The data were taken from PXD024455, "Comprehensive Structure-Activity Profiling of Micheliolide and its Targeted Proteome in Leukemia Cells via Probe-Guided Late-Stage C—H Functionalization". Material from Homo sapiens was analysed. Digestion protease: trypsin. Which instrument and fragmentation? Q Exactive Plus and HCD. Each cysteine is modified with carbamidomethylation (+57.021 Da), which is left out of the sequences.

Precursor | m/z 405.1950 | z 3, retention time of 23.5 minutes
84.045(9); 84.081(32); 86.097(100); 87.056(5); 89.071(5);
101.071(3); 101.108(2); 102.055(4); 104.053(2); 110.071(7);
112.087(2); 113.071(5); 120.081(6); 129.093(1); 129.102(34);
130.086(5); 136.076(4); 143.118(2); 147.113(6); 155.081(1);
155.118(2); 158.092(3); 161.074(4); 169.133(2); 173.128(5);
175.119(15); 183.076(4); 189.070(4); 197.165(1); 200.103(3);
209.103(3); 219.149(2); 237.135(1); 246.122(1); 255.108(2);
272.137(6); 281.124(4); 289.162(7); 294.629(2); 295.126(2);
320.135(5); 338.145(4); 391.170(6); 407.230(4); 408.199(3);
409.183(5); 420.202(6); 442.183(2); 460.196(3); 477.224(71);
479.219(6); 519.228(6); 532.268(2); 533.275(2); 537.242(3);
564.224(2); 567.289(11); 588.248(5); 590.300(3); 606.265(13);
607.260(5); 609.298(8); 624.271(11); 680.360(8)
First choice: EAHAQSIGMNR
P(correct): 99%
Also possible: none in contention
PTMs: none
Calculated monoisotopic mass: 1212.5670 Da
Bond coverage: 8 of 10
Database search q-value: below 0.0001
Protein's organism: Homo sapiens
Labelled peaks:
imm E-H2O 84.045
imm L/I 86.097
imm N 87.056
imm Q 101.071
a1 102.055
imm M 104.053
imm H 110.071
imm R-NH3 112.087
y1-NH3 158.092
internal GM-CO 161.074
y1 175.119
b2-H2O 183.076
internal GM 189.070
internal AQ 200.103
internal AH 209.103
y2-NH3 272.137
y2 289.162
b3-H2O 320.135
b3 338.145
b4-H2O 391.170
internal AHAQ 408.199
b4 409.183
y3 420.202
y4-NH3 460.196
y4 477.224
b5-H2O 519.228
b5 537.242
b6-H2O 606.265
b6 624.271